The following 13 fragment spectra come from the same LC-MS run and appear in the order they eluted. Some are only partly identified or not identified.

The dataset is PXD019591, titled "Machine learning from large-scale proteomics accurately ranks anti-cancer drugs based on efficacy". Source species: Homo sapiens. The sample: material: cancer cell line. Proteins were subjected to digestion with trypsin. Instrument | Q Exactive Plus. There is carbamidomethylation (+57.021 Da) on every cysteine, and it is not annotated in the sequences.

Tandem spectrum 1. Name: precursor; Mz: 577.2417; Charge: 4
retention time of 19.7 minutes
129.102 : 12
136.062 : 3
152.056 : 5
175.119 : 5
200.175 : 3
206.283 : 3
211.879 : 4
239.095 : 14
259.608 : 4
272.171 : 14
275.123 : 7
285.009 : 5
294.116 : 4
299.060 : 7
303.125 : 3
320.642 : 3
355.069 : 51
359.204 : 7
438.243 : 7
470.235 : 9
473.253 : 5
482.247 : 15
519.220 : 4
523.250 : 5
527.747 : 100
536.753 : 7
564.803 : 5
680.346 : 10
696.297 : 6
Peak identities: nothing assigned
Proposed sequence: none found

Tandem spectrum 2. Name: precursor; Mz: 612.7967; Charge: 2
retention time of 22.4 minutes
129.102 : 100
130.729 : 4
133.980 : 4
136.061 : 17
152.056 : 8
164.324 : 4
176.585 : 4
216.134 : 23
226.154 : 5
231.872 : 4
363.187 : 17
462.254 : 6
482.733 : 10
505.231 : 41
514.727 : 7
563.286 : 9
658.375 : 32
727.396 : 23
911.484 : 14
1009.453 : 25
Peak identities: {"y3": 363.187, "y4": 462.254, "y6": 658.375, "y9": 1009.453, "y9++": 505.231, "b2": 216.134, "y1-H2O": 129.102, "y7-H3PO4": 727.396, "y9-H3PO4": 911.484, "internal KP": 226.154}
Proposed sequence: SKPSS(+79.97)PVVSEK 0.90; else SKPS(+79.97)SPVVSEK 0.05
Same sequence; the site is what is uncertain.
Chemical formula: C49H86N13O21P | Theoretical neutral mass: 1223.5799 Da

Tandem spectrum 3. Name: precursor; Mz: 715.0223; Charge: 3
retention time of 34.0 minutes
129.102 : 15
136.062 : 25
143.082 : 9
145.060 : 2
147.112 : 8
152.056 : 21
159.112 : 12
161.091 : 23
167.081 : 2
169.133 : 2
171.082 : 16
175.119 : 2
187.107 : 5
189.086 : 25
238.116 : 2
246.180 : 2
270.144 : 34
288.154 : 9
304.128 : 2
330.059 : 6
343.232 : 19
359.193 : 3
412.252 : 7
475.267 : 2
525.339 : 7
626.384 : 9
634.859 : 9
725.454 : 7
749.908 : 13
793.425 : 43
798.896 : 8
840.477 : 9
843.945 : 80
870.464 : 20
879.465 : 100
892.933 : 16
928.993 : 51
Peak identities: {"y1": 147.112, "y2": 246.180, "y3": 343.232, "y14++": 798.896, "y16++": 892.933, "b2": 189.086, "b3": 288.154, "b4": 359.193, "y1-H2O": 129.102, "y4-H3PO4": 412.252, "y5-H3PO4": 525.339, "y6-H3PO4": 626.384, "y7-H3PO4": 725.454, "y8-H3PO4": 840.477, "y12-H3PO4++": 634.859, "y14-H3PO4++": 749.908, "y15-H3PO4++": 793.425, "y16-H3PO4++": 843.945, "y17-H3PO4++": 879.465, "y18-H3PO4++": 928.993, "b3-H2O": 270.144, "a2": 161.091, "internal SV-CO": 159.112, "internal SV": 187.107}
Proposed sequence: TSVATSTEGKDKDVTLS(+79.97)PVK 0.98
Chemical formula: C87H152N23O37P | Theoretical neutral mass: 2142.0457 Da

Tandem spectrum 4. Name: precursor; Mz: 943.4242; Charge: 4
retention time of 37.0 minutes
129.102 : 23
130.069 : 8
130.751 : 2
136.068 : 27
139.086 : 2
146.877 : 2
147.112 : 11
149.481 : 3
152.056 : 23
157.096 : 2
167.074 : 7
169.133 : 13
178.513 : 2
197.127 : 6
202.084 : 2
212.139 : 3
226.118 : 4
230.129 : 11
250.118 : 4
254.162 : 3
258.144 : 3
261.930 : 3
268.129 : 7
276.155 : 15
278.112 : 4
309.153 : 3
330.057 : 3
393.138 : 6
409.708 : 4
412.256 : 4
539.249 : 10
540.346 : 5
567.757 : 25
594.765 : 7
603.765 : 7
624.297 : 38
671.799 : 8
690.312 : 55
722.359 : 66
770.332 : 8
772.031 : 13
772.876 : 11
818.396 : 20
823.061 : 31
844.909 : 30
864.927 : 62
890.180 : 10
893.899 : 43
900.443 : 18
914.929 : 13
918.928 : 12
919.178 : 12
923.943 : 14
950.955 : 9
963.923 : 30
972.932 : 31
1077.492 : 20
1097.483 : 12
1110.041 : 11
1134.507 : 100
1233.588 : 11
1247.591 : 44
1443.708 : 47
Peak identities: {"y1": 147.112, "y2": 276.155, "y6": 690.312, "y7": 818.396, "y7++": 409.708, "y10": 1077.492, "y10++": 539.249, "y11": 1134.507, "y11++": 567.757, "y12": 1247.591, "y12++": 624.297, "y14": 1443.708, "y14++": 722.359, "y15++": 772.876, "y17++": 864.927, "y18++": 900.443, "y19++": 950.955, "y26+++": 823.061, "y1-H2O": 129.102, "y2-H2O": 258.144, "y2-NH3++": 130.069, "b2-H2O": 212.139, "b4-H3PO4": 412.256, "b5-H3PO4": 540.346, "b11-H3PO4++": 603.765, "b20-H3PO4++": 972.932, "parent-H3PO4++++": 918.928, "internal PV-CO": 169.133, "internal PV": 197.127, "internal SN": 202.084, "internal PGPG": 309.153, "parent-H3PO4++++ isotope": 919.178}
Proposed sequence: KTS(+79.97)IKSHMSGS(+79.97)PGPGGSNTAPSTPVIGGSDKPGMEEK 0.25; else KT(+79.97)SIKSHMSGS(+79.97)PGPGGSNTAPSTPVIGGSDKPGMEEK 0.15; else KTSIKS(+79.97)HMSGS(+79.97)PGPGGSNTAPSTPVIGGSDKPGMEEK 0.10; else KTSIKSHMS(+79.97)GS(+79.97)PGPGGSNTAPSTPVIGGSDKPGMEEK 0.10; else another sequence or form 0.40
Same sequence; the site is what is uncertain.

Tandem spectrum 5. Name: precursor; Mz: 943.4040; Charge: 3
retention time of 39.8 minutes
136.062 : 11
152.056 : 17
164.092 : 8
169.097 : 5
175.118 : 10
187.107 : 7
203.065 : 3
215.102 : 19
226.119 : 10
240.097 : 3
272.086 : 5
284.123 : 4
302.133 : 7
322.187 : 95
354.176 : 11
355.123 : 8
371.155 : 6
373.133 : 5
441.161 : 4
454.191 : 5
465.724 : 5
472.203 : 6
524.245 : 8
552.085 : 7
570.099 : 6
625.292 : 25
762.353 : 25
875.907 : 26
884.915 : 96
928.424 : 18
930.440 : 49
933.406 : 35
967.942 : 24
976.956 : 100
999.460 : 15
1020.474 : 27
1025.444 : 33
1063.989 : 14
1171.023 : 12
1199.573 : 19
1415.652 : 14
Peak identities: {"y1": 175.118, "y2": 322.187, "y4": 524.245, "y5": 625.292, "y6": 762.353, "y8": 930.440, "y8++": 465.724, "b2": 215.102, "b3": 302.133, "y9-H3PO4": 999.460, "y11-H3PO4": 1199.573, "y13-H3PO4": 1415.652, "y16-H3PO4++": 884.915, "y17-H3PO4++": 928.424, "y18-H3PO4++": 976.956, "y19-H3PO4++": 1020.474, "y20-H3PO4++": 1063.989, "b3-H2O": 284.123, "b4-H2O": 371.155, "b5-H2O": 472.203, "a2": 187.107, "internal PA": 169.097, "internal DS": 203.065, "internal PQ": 226.119, "internal PQQ": 354.176}
Proposed sequence: VDSSTNSSPSPQQSESLS(+79.97)PAHTSDFR 0.98
Chemical formula: C112H175N34O50P | Theoretical neutral mass: 2827.1934 Da

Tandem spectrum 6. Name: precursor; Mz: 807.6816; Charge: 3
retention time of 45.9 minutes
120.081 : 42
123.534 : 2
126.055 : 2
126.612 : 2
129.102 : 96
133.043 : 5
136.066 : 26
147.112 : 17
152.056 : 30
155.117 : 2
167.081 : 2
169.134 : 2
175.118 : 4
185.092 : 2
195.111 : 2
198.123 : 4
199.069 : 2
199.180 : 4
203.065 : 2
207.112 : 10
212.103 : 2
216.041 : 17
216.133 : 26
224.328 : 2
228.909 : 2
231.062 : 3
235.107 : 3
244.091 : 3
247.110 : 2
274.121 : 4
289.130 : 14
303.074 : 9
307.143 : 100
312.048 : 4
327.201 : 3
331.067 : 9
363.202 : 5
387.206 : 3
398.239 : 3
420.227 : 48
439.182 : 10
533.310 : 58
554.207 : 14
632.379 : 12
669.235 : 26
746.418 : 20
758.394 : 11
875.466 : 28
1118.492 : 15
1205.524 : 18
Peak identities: {"y1": 147.112, "y2": 307.143, "y3": 420.227, "y4": 533.310, "y5": 632.379, "y6": 746.418, "y7": 875.466, "y8": 1118.492, "y9": 1205.524, "b2": 235.107, "b3": 363.202, "y1-H2O": 129.102, "y2-H2O": 289.130, "a2": 207.112, "internal PP": 195.111, "internal SK-H2O": 198.123, "internal DD-CO": 203.065, "internal SK": 216.133, "internal DD": 231.062, "internal EN": 244.091, "internal IC": 274.121, "internal SY(+79.97)-CO": 303.074, "internal NVL": 327.201, "internal SY(+79.97)": 331.067, "internal LIC": 387.206, "internal PPED": 439.182, "internal PPEDD": 554.207, "internal PPEDDD": 669.235, "imm. F": 120.081, "imm. C(cam)": 133.043, "imm. Y(ph)": 216.041}
Proposed sequence: FSKPPEDDDANSY(+79.97)ENVLICK 0.75; else FSKPPEDDDANS(+79.97)YENVLICK 0.25
Same sequence; the site is what is uncertain.

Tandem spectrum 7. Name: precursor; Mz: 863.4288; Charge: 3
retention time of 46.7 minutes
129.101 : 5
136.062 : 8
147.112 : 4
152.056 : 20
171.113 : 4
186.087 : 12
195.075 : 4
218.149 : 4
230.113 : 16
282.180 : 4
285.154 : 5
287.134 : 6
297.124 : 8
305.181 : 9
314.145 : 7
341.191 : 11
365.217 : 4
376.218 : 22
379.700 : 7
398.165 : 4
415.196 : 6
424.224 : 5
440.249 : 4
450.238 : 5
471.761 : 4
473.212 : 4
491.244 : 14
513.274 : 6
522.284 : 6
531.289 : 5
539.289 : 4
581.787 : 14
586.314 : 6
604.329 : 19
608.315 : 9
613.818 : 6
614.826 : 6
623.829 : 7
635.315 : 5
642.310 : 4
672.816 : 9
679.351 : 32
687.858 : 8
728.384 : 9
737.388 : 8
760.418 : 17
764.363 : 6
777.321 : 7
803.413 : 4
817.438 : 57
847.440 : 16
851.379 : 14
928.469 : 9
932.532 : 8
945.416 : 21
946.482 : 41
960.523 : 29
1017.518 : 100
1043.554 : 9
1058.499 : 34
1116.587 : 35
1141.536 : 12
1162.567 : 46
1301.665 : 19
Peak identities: {"y1": 147.112, "y2": 218.149, "y3": 305.181, "y4": 376.218, "y5": 491.244, "y6": 604.329, "y8": 760.418, "y9": 817.438, "y10": 946.482, "y11": 1017.518, "y12": 1116.587, "y14": 1301.665, "b3": 341.191, "b5": 539.289, "b7": 777.321, "b9": 945.416, "b9++": 473.212, "b10": 1058.499, "b13++": 672.816, "y1-H2O": 129.101, "y6-H2O": 586.314, "y10-H2O": 928.469, "y13-H2O++": 613.818, "b6-H3PO4": 608.315, "b7-H3PO4": 679.351, "b9-H3PO4": 847.440, "b9-H3PO4++": 424.224, "b10-H3PO4": 960.523, "b11-H2O": 1141.536, "b11-H3PO4++": 531.289, "b13-H3PO4++": 623.829, "b14-H3PO4++": 687.858, "b15-H3PO4++": 737.388, "internal VA": 171.113, "internal QG": 186.087, "internal TQ": 230.113, "internal PAI": 282.180, "internal GQV": 285.154, "internal TQG": 287.134, "internal QGQ": 314.145, "internal TQGQ": 415.196}
Proposed sequence: SPRPTS(+79.97)APAITQGQVAEGGVLDASAK 0.90; else SPRPT(+79.97)SAPAITQGQVAEGGVLDASAK 0.05
Same sequence; the site is what is uncertain.
Chemical formula: C106H179N32O41P | Theoretical neutral mass: 2587.2643 Da | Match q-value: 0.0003

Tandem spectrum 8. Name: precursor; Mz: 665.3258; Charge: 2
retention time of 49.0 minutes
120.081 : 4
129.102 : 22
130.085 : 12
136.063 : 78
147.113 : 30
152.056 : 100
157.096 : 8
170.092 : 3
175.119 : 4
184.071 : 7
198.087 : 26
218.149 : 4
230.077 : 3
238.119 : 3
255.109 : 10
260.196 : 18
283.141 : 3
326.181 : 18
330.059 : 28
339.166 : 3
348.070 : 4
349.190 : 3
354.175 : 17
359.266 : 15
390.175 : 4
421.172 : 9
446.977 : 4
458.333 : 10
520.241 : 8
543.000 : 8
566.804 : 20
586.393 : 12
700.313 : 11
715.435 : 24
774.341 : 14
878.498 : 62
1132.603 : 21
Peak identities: {"y1": 147.113, "y2": 260.196, "y3": 359.266, "y4": 458.333, "y5": 586.393, "y6": 715.435, "y7": 878.498, "b2": 157.096, "y1-NH3": 130.085, "y11-H3PO4": 1132.603, "y11-H3PO4++": 566.804, "b4-H3PO4": 283.141, "b5-H3PO4": 354.175, "b8-H3PO4": 774.341, "a2": 129.102, "internal YEQ": 421.172, "internal YEQV": 520.241}
Proposed sequence: VGS(+79.97)GAYEQVVIK 0.99
Chemical formula: C56H93N14O21P | Theoretical neutral mass: 1328.6377 Da | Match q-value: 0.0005

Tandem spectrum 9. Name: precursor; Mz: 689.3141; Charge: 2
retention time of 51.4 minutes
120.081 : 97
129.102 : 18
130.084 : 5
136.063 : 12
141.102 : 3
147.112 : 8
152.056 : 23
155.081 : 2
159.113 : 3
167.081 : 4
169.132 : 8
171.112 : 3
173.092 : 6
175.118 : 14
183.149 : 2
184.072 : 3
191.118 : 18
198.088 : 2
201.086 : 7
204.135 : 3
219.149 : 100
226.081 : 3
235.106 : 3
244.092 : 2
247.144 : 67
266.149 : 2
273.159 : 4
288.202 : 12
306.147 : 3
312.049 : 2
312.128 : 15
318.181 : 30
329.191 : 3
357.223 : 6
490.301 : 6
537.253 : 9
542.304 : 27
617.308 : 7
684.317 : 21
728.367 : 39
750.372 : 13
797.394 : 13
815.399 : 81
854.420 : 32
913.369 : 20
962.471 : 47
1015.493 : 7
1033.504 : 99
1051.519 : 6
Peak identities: {"y1": 175.118, "y2": 288.202, "y8": 913.369, "b2": 247.144, "b3": 318.181, "y3-H3PO4": 357.223, "y5-H3PO4": 542.304, "y7-H3PO4": 728.367, "y8-H3PO4": 815.399, "y9-H3PO4": 962.471, "y10-H3PO4": 1033.504, "a2": 219.149, "internal VA": 171.112, "internal GEG-H2O": 226.081, "internal FS": 235.106, "internal GEG": 244.092, "internal AFS": 306.147, "imm. F": 120.081}
Proposed sequence: FVAFSGEGQS(+79.97)LR 0.99
Chemical formula: C58H89N16O21P | Theoretical neutral mass: 1376.6126 Da

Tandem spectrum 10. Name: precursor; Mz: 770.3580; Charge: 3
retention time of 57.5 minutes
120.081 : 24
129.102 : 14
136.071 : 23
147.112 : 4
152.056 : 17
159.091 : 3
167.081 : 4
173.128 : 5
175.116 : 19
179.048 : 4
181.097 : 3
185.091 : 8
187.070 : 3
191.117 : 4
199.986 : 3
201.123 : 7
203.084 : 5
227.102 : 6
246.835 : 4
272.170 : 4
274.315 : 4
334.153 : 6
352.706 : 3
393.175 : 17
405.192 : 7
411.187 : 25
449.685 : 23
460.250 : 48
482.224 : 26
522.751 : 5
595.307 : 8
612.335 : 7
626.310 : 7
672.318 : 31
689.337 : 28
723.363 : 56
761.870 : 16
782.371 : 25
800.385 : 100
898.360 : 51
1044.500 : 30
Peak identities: {"y1": 175.116, "y4": 460.250, "y8": 898.360, "y8++": 449.685, "b2": 334.153, "b3": 405.192, "b6": 689.337, "y8-H3PO4": 800.385, "y15-H3PO4++": 761.870, "b6-NH3": 672.318, "internal PS-H2O": 167.081, "internal PS": 185.091, "internal PPSE": 411.187, "internal PPSEA": 482.224, "internal PPSEAL": 595.307, "internal PSEALQ": 626.310, "imm. F": 120.081, "imm. W": 159.091}
Proposed sequence: FWAANVPPSEALQPSSS(+79.97)PSTR 0.70; else FWAANVPPSEALQPSS(+79.97)SPSTR 0.10; else FWAANVPPSEALQPS(+79.97)SSPSTR 0.10
Same sequence; the site is what is uncertain.

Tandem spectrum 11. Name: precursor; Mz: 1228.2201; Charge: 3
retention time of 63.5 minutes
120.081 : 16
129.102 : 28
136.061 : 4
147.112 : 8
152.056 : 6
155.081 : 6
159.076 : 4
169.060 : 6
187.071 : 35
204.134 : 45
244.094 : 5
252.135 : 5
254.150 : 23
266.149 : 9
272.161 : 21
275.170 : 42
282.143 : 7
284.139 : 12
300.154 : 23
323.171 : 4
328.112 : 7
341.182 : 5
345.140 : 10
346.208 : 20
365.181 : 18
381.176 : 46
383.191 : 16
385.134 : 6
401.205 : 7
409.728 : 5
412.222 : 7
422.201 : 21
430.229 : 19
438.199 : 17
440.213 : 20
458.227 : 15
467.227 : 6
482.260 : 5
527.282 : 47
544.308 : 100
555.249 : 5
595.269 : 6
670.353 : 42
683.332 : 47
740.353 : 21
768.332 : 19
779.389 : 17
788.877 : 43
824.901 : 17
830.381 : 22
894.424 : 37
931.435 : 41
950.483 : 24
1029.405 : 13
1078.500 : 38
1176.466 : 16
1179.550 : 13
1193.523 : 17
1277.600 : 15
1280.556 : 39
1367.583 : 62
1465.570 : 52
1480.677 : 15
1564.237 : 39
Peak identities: {"y1": 147.112, "y2": 204.134, "y3": 275.170, "y4": 346.208, "y6": 544.308, "y8": 768.332, "y10": 1029.405, "y11": 1176.466, "y14": 1465.570, "b2": 187.071, "b3": 300.154, "b4": 401.205, "b5": 458.227, "y1-H2O": 129.102, "y5-NH3": 430.229, "y6-NH3": 527.282, "y8-H3PO4": 670.353, "y9-H3PO4": 830.381, "y10-H3PO4": 931.435, "y11-H3PO4": 1078.500, "y12-H3PO4": 1193.523, "y13-H3PO4": 1280.556, "y14-H3PO4": 1367.583, "y15-H3PO4": 1480.677, "y32-H3PO4++": 1564.237, "b2-H2O": 169.060, "b3-H2O": 282.143, "b4-H2O": 383.191, "b5-H2O": 440.213, "b19-H2O++": 894.424, "a2": 159.076, "a3": 272.161, "internal GP": 155.081, "internal GPP": 252.135, "internal PPA": 266.149, "internal GPPA": 323.171, "internal PDD": 328.112, "internal PTAA": 341.182, "internal PPAD": 381.176, "internal GPDD": 385.134, "internal PIGPDD": 595.269, "imm. F": 120.081}
Proposed sequence: EGITGPPADSSKPIGPDDAIDALSSDFTCGS(+79.97)PTAAGK 0.90
Chemical formula: C152H241N40O62PS | Theoretical neutral mass: 3681.6393 Da | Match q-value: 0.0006

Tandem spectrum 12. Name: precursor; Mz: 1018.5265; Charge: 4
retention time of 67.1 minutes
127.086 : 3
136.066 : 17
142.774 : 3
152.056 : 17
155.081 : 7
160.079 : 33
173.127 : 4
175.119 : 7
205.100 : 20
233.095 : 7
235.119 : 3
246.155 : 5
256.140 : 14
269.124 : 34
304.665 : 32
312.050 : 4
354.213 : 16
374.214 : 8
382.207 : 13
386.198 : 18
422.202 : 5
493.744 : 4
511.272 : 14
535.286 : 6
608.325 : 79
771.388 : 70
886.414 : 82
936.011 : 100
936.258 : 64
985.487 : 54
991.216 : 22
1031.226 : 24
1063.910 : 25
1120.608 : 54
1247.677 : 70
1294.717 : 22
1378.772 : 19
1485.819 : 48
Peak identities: {"y1": 175.119, "y2": 246.155, "y3": 374.214, "y4": 511.272, "y4++": 256.140, "y5": 608.325, "y5++": 304.665, "y6": 771.388, "y6++": 386.198, "y7": 886.414, "y8": 985.487, "b2": 233.095, "a2": 205.100, "internal PG-CO": 127.086, "internal PG": 155.081, "internal PH": 235.119, "internal PGN": 269.124, "internal PGNL": 382.207}
Proposed sequence: MTPGNLGIVFGPTLLRPRPTEATVSLS(+79.97)SLVDYPHQAR 0.20; else MTPGNLGIVFGPTLLRPRPTEATVS(+79.97)LSSLVDYPHQAR 0.20; else MTPGNLGIVFGPTLLRPRPTEATVSLSS(+79.97)LVDYPHQAR 0.15; else MTPGNLGIVFGPTLLRPRPTEAT(+79.97)VSLSSLVDYPHQAR 0.10; else another sequence or form 0.35
Same sequence; the site is what is uncertain.

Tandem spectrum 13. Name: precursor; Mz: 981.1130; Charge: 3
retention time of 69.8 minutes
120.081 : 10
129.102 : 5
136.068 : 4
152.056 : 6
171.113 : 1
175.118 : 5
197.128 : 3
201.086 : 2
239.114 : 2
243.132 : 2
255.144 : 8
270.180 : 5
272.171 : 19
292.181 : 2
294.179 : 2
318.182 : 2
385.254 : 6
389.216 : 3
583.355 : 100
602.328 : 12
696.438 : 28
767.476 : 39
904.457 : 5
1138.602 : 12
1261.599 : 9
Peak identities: {"y1": 175.118, "y2": 272.171, "y3": 385.254, "y5": 583.355, "y5++": 292.181, "y6": 696.438, "y7": 767.476, "b3": 270.180, "b11": 1261.599, "y2-NH3": 255.144, "y12-H3PO4": 1138.602, "a2": 129.102, "internal GL": 171.113, "internal AE": 201.086, "internal TH": 239.114, "internal GLF": 318.182, "internal GLFA": 389.216, "imm. F": 120.081}
Proposed sequence: VGLFAEMTHFQAEEDGGS(+79.97)GMALPTLPR 0.90
Chemical formula: C125H194N33O43PS2 | Theoretical neutral mass: 2940.3187 Da | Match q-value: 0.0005